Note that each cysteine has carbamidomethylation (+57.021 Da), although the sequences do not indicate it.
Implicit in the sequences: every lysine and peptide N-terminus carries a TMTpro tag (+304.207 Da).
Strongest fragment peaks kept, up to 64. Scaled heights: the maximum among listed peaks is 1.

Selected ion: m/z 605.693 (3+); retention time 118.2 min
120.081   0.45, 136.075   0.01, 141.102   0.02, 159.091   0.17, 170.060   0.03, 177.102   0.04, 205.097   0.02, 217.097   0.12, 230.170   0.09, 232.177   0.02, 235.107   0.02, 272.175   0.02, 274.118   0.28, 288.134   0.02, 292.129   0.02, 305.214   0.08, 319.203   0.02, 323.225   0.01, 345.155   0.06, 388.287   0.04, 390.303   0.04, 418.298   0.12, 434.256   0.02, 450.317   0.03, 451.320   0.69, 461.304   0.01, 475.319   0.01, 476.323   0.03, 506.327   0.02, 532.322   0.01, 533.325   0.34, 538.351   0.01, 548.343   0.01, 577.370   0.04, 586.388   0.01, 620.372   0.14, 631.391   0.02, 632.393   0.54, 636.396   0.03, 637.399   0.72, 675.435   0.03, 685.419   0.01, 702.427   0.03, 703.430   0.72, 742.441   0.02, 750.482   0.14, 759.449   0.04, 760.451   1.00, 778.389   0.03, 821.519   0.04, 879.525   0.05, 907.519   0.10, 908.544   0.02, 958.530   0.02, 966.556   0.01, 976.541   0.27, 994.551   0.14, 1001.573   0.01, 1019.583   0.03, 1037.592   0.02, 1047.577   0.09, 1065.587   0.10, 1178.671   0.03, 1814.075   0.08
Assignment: IDVAGFSALWK
ID confidence: near certain, 99%
Modifications: only the fixed ones
Elemental formula: C74[13C]14H137N15[15N]4O21
Calculated mass: 1814.0588 Da
Intensity explained: 89%
Protein match: Peflin (Pef1, Q8BFY6)
Location: 162-172
Residues the ladder does not order: none
Annotation:
120.081	Imm-F
159.091	Imm-W
177.102	int(GF-CO)
205.097	int(GF)
217.097	int(FS-H2O)
235.107	int(FS)
274.118	int(GFS-H2O)
292.129	int(GFS)
305.214	tag ion
319.203	y2²⁺
390.303	a1
418.298	b1
451.320	y1
533.325	b2
620.372	y2-NH3
632.393	b3
637.399	y2
675.435	a4
685.419	b4-H2O
703.430	b4
742.441	b5-H2O
750.482	y3
760.451	b5
821.519	y4
879.525	a6
907.519	b6
908.544	y5
966.556	a7
976.541	b7-H2O
994.551	b7
1037.592	a8
1047.577	b8-H2O
1065.587	b8
1178.671	b9

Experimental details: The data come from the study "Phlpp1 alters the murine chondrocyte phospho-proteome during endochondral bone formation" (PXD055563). Material from Mus musculus was analysed. Sample conditions: material: chondrocytes; extract: total protein (unenriched); fraction: 11. Enzyme used for proteolysis: trypsin. The mass spectrometer was Orbitrap Fusion Lumos.